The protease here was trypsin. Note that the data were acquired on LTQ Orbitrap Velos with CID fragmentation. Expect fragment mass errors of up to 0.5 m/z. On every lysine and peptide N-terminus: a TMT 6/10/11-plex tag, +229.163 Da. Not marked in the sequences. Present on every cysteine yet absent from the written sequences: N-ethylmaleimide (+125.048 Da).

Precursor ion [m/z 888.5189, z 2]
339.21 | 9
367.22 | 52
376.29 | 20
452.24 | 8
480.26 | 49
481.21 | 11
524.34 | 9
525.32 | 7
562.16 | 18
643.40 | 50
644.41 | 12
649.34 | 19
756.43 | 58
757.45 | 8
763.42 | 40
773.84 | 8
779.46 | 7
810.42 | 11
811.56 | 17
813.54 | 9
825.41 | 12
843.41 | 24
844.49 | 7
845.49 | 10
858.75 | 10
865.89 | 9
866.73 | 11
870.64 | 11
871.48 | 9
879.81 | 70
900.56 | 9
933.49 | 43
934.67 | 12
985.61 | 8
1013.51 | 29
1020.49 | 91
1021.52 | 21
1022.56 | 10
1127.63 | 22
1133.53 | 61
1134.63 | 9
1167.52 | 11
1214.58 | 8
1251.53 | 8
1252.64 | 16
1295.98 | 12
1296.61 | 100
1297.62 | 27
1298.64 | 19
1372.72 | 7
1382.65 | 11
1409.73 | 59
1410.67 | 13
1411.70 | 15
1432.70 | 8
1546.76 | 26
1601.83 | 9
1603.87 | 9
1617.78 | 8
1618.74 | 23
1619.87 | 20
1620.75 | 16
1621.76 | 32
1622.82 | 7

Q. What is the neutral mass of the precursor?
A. Evaluating 2 × (m/z − 1.00728) gives 1775.023 Da.

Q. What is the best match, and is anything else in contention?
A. HIYLSGINSWK, probability 99%

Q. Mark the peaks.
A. 339.21: a1; 367.22: b1; 376.29: y1; 452.24: a2; 480.26: b2; 481.21: b2 M+1; 562.16: y2; 643.40: b3; 644.41: b3 M+1; 649.34: y3; 756.43: b4; 757.45: b4 M+1; 763.42: y4; 825.41: b5-H2O; 843.41: b5; 844.49: b5 M+1; 879.81: precursor-H2O++; 900.56: b6; 933.49: y6; 934.67: y6 M+1; 985.61: a7; 1013.51: b7; 1020.49: y7; 1021.52: y7 M+1; 1127.63: b8; 1133.53: y8; 1134.63: y8 M+1; 1214.58: b9; 1296.61: y9; 1297.62: y9 M+1; 1372.72: a10; 1382.65: b10-H2O; 1409.73: y10; 1410.67: y10 M+1